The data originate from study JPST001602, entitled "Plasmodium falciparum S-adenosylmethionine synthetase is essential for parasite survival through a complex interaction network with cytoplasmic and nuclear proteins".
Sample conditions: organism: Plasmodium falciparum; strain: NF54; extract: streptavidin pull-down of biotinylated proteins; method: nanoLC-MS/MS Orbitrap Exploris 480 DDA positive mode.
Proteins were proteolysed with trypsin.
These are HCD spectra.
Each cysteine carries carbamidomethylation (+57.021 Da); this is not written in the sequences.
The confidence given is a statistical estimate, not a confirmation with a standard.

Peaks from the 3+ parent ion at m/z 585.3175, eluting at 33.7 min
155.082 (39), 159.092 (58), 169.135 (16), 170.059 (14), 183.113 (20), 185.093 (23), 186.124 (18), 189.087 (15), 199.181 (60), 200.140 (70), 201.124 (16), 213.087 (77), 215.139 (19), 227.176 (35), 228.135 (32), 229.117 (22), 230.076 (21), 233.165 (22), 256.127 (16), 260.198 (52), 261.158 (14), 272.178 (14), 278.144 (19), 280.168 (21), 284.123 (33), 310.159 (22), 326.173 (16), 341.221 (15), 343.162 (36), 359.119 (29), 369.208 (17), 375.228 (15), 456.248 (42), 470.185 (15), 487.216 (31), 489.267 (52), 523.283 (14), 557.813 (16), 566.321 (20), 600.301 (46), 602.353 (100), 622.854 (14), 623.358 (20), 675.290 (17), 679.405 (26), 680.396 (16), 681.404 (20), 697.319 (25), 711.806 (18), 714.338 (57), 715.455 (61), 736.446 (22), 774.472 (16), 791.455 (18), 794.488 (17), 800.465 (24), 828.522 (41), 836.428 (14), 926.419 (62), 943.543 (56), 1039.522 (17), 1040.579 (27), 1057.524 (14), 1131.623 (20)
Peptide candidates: {"KDDQINPDIIINDIK": "99%"}
Chemical formula: C76H128N20O27 | Theoretical neutral mass: 1752.9258 Da | Precursor error: +2.8 ppm | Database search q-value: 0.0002 | Precursor neutral mass: 1752.931 Da | Order not shown by the fragments: K1-Q4, I14-K15
Assignments:
mz,ion
260.198,y2
326.173,internal-PDI
341.221,internal-IIN
343.162,internal-IND
359.119,internal-DDQ
375.228,y3
456.248,internal-IIND
470.185,b4-NH3
487.216,b4
489.267,y4
600.301,b5
602.353,y5
697.319,b6-NH3
714.338,b6
828.522,y7
926.419,b8
943.543,y8
1039.522,b9
1040.579,y9